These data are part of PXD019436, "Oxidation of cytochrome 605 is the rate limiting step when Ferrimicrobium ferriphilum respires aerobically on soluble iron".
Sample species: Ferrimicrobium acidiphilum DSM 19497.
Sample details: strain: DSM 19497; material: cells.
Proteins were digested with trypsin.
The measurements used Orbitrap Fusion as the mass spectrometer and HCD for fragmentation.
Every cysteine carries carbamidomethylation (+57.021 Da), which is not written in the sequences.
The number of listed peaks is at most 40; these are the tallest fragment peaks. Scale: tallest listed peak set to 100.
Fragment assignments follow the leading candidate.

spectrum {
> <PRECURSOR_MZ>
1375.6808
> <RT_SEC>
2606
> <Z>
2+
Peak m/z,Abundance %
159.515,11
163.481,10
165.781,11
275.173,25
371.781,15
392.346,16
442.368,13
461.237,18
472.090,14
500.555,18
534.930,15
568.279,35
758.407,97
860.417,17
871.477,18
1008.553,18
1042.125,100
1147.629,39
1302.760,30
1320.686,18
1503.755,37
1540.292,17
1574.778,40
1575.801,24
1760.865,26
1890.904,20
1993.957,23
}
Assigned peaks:
m/z 275.173: y3 +AGK
m/z 461.237: y5 +AD
m/z 758.407: y8 +PTV
m/z 871.477: y9 +L
m/z 1008.553: y10 +H
m/z 1503.755: y15
m/z 1574.778: y16 +A
m/z 1760.865: y17 +W
m/z 568.279: b7-NH3
Possible peptides: {"IANASGALYEWAGGYAFHLPTVADAGK": "probable"}
Mods: none | Theoretical neutral mass: 2749.3500 Da | Intensity explained: 43% | Bond coverage: 8 of 26 | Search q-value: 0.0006 | Species: Ferrimicrobium acidiphilum | Precursor neutral mass: 2749.347 Da | Specificity: one end was not made by the enzyme